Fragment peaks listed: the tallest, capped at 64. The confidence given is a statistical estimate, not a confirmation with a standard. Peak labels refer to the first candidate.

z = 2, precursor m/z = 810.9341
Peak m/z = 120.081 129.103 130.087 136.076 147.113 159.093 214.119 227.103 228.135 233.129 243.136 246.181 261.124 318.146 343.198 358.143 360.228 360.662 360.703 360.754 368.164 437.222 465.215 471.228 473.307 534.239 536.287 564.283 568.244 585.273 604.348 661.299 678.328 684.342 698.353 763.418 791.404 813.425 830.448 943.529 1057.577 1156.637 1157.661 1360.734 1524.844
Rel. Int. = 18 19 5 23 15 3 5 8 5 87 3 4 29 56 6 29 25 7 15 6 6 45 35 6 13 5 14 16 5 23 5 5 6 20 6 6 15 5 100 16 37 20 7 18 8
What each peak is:
147.113  y1 +K
246.181  y2 +V
360.228  y3 +N
473.307  y4 +I
604.348  y5 +M
830.448  y7 +PE
943.529  y8 +L
1057.577  y9 +N
1156.637  y10 +V
1360.734  y12 +GF
261.124  b2 +PY
318.146  b3 +G
465.215  b4 +F
564.283  b5 +V
678.328  b6 +N
791.404  b7 +L
129.103  y1-H2O
130.087  y1-NH3
343.198  y3-NH3
813.425  y7-NH3
661.299  b6-NH3
233.129  a2
437.222  a4
536.287  a5
763.418  a7
214.119  internal-VN
227.103  internal-PE
228.135  internal-NL
358.143  internal-PEM
368.164  internal-YGF
471.228  internal-LPEM
585.273  internal-PEMIN
684.342  internal-PEMINV
120.081  imm(F)
136.076  imm(Y)
Candidate sequences: {"PYGFVNLPEMINVK": "confident"}
Elemental formula: C76H117N17O20S
Intensity explained: 92%
Bonds covered: 11 of 13
Protein's organism: Dictyostelium discoideum
Observed mass: 1619.854 Da
Termini: one end was not made by the enzyme

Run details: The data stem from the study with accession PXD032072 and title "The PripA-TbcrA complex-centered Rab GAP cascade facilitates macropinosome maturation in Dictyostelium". The sample originates from Dictyostelium discoideum. The study identifies the PripA-TbcrA complex acting as a Rab GAP cascade during macropinosome maturation in Dictyostelium. Proteins bound to PripA-GFP were pulled down with anti-GFP beads, separated by SDS-PAGE, and each lane was cut into three slices for LC-MS/MS. Digest: trypsin. Precursors were fragmented using HCD; instrument: Q Exactive.